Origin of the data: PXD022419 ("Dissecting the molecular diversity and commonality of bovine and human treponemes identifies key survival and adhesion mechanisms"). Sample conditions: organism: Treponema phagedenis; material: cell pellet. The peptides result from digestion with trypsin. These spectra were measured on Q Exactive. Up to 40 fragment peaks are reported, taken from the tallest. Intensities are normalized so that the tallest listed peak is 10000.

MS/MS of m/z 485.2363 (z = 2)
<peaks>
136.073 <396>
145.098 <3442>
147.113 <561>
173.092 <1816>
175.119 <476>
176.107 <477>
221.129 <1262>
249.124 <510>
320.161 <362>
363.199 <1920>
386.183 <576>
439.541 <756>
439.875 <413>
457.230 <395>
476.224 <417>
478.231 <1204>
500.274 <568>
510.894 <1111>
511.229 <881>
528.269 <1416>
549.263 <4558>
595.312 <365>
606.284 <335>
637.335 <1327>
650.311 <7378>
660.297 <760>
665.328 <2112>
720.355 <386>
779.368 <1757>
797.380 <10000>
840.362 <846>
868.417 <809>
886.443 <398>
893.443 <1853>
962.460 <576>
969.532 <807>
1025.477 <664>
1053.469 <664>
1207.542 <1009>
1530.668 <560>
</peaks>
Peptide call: TAFTADTSR
ID confidence: 99%
PTMs: none
Precursor error: +1.8 ppm
Backbone bonds with an ion: 7 of 8
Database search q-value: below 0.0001
Precursor neutral mass: 968.458 Da
Residues the ladder does not order: T7-S8
Assigned peaks:
175.119: y1
363.199: y3
478.231: y4
549.263: y5
650.311: y6
797.380: y7
868.417: y8
173.092: b2
320.161: b3
779.368: y7-H2O
145.098: a2
221.129: int. FT-CO
249.124: int. FT
Looks chimeric with: RHYAHIDC[Carbamidomethyl]PGHADYVK, 4+, precursor 485.48. Ions: y1 147.113, b3 457.230, b4 528.269, y5 595.312, b5 665.328, y8 886.443, b7 893.443, b8 1053.469, b10 1207.542, b13 1530.668